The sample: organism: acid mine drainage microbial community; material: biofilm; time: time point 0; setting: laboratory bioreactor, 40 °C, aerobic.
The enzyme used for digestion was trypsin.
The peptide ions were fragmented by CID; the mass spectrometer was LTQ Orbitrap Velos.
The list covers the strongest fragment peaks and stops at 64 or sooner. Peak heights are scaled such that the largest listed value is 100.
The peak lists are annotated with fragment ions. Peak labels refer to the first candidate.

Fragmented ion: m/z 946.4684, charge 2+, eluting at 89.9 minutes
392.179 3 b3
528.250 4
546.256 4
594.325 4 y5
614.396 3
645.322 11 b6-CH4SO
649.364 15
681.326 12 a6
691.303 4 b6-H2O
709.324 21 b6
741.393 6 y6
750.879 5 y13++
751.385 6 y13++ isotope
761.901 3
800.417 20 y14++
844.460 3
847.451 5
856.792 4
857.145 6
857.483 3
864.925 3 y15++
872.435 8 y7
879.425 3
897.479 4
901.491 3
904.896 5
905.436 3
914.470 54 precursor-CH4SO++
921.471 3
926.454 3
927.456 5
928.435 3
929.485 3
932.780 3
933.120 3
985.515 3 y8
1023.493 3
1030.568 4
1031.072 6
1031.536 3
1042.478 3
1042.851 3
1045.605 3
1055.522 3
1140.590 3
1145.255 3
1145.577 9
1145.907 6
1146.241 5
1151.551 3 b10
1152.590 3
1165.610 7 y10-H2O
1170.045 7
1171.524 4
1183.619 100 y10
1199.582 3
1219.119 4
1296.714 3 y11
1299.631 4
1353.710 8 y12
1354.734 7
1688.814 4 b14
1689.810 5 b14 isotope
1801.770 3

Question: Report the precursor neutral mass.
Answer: The value is 1890.922 Da, the product of (m/z − 1.00728) and 2.

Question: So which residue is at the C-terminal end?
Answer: Lysine, written K.

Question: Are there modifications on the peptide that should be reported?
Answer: Affirmative: deamidation on Q2 and oxidation on M4.

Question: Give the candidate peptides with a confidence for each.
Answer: YQ[Deamidated]VM[Oxidation]GIPTLMFFKDGK, near certain, 98%

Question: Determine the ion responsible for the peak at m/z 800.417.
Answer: You are looking at y14++ at m/z 800.417, which corresponds to the last 14 residues (VMGIPTLMFFKDGK), charge 2+.

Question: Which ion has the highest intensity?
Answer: The peak at m/z 1183.619 is y10: the last 10 residues (PTLMFFKDGK), charge 1+.

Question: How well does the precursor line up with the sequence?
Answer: Expected m/z 946.4703; deviation -2.0 ppm.